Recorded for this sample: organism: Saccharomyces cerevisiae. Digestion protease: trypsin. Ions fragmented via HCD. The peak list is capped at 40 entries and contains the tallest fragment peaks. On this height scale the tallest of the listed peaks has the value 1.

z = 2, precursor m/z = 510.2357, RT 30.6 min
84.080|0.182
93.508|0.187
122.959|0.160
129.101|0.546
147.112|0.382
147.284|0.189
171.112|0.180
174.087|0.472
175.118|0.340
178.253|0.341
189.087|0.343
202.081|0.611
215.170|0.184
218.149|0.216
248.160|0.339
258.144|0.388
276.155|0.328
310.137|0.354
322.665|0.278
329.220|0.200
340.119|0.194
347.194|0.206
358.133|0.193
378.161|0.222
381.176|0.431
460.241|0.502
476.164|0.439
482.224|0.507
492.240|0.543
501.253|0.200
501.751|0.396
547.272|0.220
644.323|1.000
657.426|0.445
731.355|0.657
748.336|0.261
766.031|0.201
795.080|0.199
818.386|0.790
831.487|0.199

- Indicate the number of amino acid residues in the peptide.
  Residues: 10.

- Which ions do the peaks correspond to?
  147.112  y1
276.155  y2
460.241  y4
547.272  y5
644.323  y6
322.665  y6^2
731.355  y7
818.386  y8
202.081  b2
129.101  y1-H2O
258.144  y2-H2O
358.133  b4-H2O
174.087  a2
84.080  K-NH3 immonium

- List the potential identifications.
  NSSSPSPSEK
ID confidence: very strong

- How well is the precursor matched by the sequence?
  The theoretical m/z is 510.2356, which gives an error of +0.1 ppm.

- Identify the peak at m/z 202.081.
  The peak at m/z 202.081 is the ion b2, which here means the first 2 residues (NS), charge 1+.

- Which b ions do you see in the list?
  b2.